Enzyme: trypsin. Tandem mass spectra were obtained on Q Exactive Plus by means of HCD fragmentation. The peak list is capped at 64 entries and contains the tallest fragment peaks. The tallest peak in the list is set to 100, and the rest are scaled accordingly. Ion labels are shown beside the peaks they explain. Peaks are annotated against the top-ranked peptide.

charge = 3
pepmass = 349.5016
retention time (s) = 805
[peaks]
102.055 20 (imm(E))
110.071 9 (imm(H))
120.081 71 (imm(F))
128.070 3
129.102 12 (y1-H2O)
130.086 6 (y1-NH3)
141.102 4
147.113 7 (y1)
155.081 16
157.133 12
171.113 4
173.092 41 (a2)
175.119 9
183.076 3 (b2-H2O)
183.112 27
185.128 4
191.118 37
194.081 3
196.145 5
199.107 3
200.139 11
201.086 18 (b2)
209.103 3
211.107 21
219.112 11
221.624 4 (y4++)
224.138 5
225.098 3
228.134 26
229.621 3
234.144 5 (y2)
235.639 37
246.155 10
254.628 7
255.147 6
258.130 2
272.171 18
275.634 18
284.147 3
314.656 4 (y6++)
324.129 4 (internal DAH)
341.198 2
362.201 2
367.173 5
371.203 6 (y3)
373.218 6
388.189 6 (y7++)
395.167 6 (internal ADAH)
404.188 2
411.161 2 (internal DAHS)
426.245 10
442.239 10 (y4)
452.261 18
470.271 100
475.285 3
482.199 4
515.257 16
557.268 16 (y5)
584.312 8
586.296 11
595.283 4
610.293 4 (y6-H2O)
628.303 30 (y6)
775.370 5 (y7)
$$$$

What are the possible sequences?
AEAFADAHSK
Assignment confidence: 0.99